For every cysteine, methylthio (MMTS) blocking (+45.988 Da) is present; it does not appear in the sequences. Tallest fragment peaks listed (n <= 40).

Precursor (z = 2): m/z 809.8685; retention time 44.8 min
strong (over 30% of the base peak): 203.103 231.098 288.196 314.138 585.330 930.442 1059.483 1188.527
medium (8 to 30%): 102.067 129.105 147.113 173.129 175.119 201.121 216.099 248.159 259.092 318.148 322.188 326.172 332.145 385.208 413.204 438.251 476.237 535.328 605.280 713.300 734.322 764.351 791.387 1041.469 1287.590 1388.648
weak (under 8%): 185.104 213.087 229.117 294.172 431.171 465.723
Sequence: TETVEEPVEEEEAK
Reliability: very high
Mods: none; Calculated monoisotopic mass: 1617.7257 Da; Mass error: -2.0 ppm; Explained intensity: 67%; Bond coverage: 9 of 13; Measured neutral mass: 1617.722 Da; Order taken from the database: T1-E2, P7-V8, E11-A13
Marked peaks:
y_1: 147.113
y_2-NH3: 201.121
a_2: 203.103
b_2-H2O: 213.087
VE internal: 229.117
b_2: 231.098
EE internal: 259.092
b_3-H2O: 314.138
EPV internal: 326.172
b_3: 332.145
b_4-H2O: 413.204
y_8(2+): 465.723
y_4: 476.237
y_5: 605.280
PVEEEE internal: 713.300
y_6: 734.322
y_8: 930.442
y_9-H2O: 1041.469
y_9: 1059.483
y_10: 1188.527
y_11: 1287.590
y_12: 1388.648

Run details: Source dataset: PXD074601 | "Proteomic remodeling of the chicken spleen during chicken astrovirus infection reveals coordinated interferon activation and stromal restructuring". This one is from Gallus gallus. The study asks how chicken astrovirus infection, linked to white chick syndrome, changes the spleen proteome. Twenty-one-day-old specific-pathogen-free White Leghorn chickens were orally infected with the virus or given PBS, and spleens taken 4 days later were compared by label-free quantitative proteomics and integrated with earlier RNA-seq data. Sample details: strain: specific-pathogen-free White Leghorn; material: spleen; time: 4 days post-infection. Proteolytic enzyme: trypsin. Run on Q Exactive.